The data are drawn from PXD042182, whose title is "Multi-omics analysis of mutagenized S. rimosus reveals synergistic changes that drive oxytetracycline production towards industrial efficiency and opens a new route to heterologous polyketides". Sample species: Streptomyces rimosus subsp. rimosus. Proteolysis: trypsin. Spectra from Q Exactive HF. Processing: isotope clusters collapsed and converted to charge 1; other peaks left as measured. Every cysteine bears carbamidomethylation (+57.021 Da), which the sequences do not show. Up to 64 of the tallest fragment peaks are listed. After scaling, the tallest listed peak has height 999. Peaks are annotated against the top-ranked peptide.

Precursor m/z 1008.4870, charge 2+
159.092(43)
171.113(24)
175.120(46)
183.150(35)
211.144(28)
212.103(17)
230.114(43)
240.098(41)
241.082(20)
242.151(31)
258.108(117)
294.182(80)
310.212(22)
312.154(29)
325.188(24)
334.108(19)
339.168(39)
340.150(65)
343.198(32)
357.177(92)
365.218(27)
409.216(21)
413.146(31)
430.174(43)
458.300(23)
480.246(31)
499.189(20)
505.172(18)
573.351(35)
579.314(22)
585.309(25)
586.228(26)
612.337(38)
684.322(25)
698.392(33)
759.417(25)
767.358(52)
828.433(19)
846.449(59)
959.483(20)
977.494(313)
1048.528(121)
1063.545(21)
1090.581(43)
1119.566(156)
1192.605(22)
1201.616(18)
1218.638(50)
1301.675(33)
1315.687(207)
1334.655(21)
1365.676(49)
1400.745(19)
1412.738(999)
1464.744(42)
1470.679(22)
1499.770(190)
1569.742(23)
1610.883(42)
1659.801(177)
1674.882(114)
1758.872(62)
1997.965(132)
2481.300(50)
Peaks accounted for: 159.092: immonium W, 171.113: int. VA, 175.120: y1, 230.114: a2, 240.098: b2-H2O, 241.082: b2-NH3, 242.151: int. VAA, 258.108: b2, 294.182: int. PPV, 339.168: b3-H2O, 340.150: b3-NH3, 357.177: b3, 365.218: int. PPVA, 573.351: y4, 586.228: b5-H2O, 759.417: y6, 828.433: y7-H2O, 846.449: y7, 959.483: y8-H2O, 977.494: y8, 1048.528: y9, 1119.566: y10, 1201.616: y11-NH3, 1218.638: y11, 1315.687: y12, 1412.738: y13, 1499.770: y14, 1659.801: y15, 1758.872: y16
Candidate: QEVCSPPVAAMSGEWVLR
Confidence in the match: 99%
PTMs: only the fixed ones | Chemical formula: C87H138N24O27S2 | Error: -0.5 ppm | Bond coverage: 13 of 17 | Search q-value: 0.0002 | Source protein: Polyketide cyclase (SRIMR7_02440, A0ABY3YTB5) | Species: Streptomyces rimosus